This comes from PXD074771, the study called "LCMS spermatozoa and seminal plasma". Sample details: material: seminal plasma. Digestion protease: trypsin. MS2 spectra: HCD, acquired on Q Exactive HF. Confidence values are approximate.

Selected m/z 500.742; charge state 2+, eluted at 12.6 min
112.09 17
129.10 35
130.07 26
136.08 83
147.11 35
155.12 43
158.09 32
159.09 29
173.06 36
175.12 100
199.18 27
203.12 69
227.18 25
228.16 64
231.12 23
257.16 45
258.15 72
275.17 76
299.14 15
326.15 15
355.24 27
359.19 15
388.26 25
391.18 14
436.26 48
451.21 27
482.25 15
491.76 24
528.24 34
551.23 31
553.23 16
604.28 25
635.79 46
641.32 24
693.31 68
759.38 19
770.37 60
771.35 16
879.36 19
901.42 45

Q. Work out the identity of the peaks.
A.
129.10 y1-H2O
147.11 y1
203.12 a2
231.12 b2
391.18 y3
451.21 y7 2+
528.24 y4
641.32 y5
770.37 y6
901.42 y7

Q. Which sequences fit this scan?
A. VMEIHEDK
Probability: 0.99

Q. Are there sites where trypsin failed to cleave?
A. Zero missed sites.

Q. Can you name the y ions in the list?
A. y1, y3, y4, y5, y6 and y7.